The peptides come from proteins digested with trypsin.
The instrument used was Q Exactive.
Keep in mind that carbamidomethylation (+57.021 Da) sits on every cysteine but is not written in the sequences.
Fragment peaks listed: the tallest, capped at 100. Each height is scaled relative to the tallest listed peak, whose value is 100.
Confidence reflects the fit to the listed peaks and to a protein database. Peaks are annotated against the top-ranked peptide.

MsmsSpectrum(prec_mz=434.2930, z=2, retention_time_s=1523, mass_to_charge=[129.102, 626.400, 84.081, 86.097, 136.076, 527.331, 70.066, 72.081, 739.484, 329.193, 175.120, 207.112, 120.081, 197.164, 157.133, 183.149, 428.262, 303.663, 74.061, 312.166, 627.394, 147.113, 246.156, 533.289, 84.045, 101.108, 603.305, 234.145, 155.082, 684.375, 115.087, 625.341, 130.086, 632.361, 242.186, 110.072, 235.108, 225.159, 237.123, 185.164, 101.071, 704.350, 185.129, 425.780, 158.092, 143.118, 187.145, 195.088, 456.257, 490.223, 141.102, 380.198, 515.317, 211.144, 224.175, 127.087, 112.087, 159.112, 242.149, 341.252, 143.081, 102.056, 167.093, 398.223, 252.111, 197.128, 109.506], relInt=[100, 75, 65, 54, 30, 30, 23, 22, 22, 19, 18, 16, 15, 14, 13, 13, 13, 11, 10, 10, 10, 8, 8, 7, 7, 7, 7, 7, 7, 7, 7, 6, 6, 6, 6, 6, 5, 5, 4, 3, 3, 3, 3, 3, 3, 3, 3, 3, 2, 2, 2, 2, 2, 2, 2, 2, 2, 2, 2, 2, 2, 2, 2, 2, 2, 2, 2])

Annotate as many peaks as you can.
imm P (70.066); imm V (72.081); imm K-NH3 (84.081); imm L/I (86.097); a1 (101.108); imm R-NH3 (112.087); int PG-CO (127.087); int PG (155.082); y1-NH3 (158.092); y1 (175.120); int VP (197.128); b2-H2O (224.175); b2-NH3 (225.159); b2 (242.186); y3-NH3 (312.166); y3 (329.193); b3 (341.252); precursor-NH3++ (425.780); y4 (428.262); y5 (527.331); y6 (626.400); y7 (739.484)

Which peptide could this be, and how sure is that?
{"KIVVVPGR": "99%"}

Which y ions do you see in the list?
y1, y3, y4, y5, y6 and y7.

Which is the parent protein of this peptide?
Leucine--tRNA ligase (leuS, A0ABN5CYG0, Burkholderia cepacia), residues 851 to 858; it is shared, with other genes numbering 1.